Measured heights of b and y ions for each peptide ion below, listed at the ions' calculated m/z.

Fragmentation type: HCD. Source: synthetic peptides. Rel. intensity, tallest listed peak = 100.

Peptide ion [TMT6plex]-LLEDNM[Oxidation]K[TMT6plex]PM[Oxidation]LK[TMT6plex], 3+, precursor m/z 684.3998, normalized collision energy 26
343.2543 35 b1
376.2757 40 y1
456.3383 13 b2
545.8566 71 y5(2+)
585.3809 19 b3
619.3743 12 y6(2+)
676.3958 100 y7(2+)
700.4079 80 b4
733.9092 19 y8(2+)
798.4305 9 y9(2+)
814.4508 13 b5
838.4618 15 b10(2+)
854.9725 18 y10(2+)
961.4862 15 b6

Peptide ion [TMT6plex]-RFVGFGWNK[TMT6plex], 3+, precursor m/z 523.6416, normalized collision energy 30
193.6393 6 b1(2+)
245.6630 3 y2(2+)
267.1735 5 b2(2+)
316.7077 4 b3(2+)
338.7026 8 y3(2+)
345.2184 8 b4(2+)
367.2133 2 y4(2+)
376.2757 39 y1
386.2713 4 b1
418.7527 13 b5(2+)
440.7476 2 y5(2+)
447.2634 22 b6(2+)
490.3187 100 y2
533.3397 2 b2
540.3030 25 b7(2+)
597.3245 16 b8(2+)
632.4081 3 b3
676.3979 16 y3
689.4296 5 b4
733.4194 24 y4
836.4980 7 b5
880.4879 3 y5
893.5195 18 b6
937.5093 4 y6
1036.5778 3 y7
1079.5988 3 b7
1183.6461 2 y8
1193.6417 2 b8

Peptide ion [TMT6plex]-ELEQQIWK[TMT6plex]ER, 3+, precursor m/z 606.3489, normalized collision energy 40
175.1190 81 y1
304.1616 11 y2
331.2133 31 y3(2+)
359.2128 67 b1
424.2530 9 y4(2+)
472.2969 61 b2
480.7950 6 y5(2+)
544.8243 4 y6(2+)
601.3395 100 b3
608.8536 16 y7(2+)
661.4194 10 y3
673.3749 17 y8(2+)
729.3980 55 b4
729.9169 20 y9(2+)
757.4426 8 b8(2+)
821.9639 26 b9(2+)
847.4988 31 y4
857.4566 57 b5
960.5828 16 y5
970.5406 22 b6
1088.6414 10 y6
1156.6200 7 b7
1216.7000 8 y7
1345.7426 6 y8
1458.8267 3 y9

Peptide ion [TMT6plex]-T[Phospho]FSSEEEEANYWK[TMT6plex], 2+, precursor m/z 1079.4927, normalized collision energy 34
376.2757 100 y1
411.1842 36 b1
562.3550 77 y2
725.4184 30 y3
839.4613 31 y4
910.4984 44 y5
1168.5836 24 y7
1248.4871 8 b8
1297.6262 19 y8
1426.6688 6 y9
1513.7008 14 y10
1600.7328 15 y11
1747.8013 16 y12